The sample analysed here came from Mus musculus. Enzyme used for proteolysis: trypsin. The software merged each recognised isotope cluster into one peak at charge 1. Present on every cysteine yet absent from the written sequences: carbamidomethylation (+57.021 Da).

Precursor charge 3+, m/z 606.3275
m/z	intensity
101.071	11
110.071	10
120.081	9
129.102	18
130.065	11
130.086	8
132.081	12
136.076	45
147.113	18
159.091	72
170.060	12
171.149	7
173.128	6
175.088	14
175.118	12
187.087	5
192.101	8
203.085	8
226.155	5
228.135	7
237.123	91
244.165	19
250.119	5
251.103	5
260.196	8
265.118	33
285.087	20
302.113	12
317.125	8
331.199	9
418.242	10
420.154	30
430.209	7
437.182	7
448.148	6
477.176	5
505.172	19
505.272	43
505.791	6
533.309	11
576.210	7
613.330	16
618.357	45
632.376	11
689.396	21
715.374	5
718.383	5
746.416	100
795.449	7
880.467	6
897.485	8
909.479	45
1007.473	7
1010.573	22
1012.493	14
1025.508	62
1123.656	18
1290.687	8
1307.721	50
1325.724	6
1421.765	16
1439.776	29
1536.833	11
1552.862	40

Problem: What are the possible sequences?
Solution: TYLNW(ox)LLQRPGQSPK
Confidence: good, 90%
Lower-ranked matches: nothing close

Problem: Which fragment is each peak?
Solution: imm. Q at 101.071, y1-H2O at 129.102, y1-NH3 at 130.086, imm. Y at 136.076, y1 at 147.113, imm. W at 159.091, y2-H2O at 226.155, int LN at 228.135, a2 at 237.123, y2 at 244.165, b2 at 265.118, int NW(ox) at 317.125, y3 at 331.199, int LNW(ox) at 430.209, y9++ at 505.791, y6 at 613.330, y8-NH3 at 880.467, y8 at 897.485, y9 at 1010.573, y10 at 1123.656, y11-H2O at 1307.721, y11 at 1325.724, y12-H2O at 1421.765, y12 at 1439.776, y13 at 1552.862

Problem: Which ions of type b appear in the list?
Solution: b2.